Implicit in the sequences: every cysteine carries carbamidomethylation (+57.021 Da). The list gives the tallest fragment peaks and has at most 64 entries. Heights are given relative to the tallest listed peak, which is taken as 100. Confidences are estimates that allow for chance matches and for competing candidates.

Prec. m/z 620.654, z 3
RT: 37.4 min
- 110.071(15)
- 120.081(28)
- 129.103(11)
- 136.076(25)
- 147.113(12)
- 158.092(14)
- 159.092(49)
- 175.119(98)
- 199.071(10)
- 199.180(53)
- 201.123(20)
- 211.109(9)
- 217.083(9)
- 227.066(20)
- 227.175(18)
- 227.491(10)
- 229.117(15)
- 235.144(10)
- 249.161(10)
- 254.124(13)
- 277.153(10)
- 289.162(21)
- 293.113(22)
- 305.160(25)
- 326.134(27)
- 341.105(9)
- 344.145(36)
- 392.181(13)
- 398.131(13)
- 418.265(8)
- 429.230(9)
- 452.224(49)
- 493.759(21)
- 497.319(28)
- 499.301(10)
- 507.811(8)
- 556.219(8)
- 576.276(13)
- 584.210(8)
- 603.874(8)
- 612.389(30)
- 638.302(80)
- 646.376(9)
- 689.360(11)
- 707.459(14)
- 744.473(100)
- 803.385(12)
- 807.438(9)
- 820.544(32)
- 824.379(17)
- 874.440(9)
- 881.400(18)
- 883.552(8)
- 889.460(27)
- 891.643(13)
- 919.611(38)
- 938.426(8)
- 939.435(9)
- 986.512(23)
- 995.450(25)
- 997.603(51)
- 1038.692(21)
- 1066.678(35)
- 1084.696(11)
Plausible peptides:
  KQGFDLNAPGGEIDASLK (very likely)
Elemental formula: C81H130N22O28 | Calculated mass: 1858.9425 Da | Matched intensity: 14% | Bonds covered: 7 of 17 | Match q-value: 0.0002 | From protein: AHNAK nucleoprotein (AHNAK, A0A3Q1NE82) | Organism: Bos taurus
Peak assignments: 147.113 [y1], 418.265 [y4], 646.376 [y6], 889.460 [y9], 986.512 [y10], 493.759 [y10^2], 576.276 [b5], 689.360 [b6], 874.440 [b8], 129.103 [y1-18], 201.123 [y4-17^2], 120.081 [b2-18^2]
Further peaks fit a co-eluting peptide: EDGGGWWYNR (2+), giving 175.119 [y1], 289.162 [y2], 452.224 [y3], 638.302 [y4], 824.379 [y5], 881.400 [y6], 938.426 [y7], 995.450 [y8]

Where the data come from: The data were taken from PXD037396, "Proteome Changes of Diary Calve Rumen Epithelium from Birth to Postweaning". The sample under study is from Bos taurus. The study follows how the rumen epithelium of dairy calves changes in protein make-up from birth to after weaning. Male Holstein calves were sampled at day 0, 30, 60 and 90 of age, five per age. Their rumen epithelium was profiled by label-free shotgun proteomics. Experimental condition: strain: Holstein; material: rumen epithelium. Cleavage enzyme: trypsin. How were the spectra acquired? On Q Exactive HF, using HCD.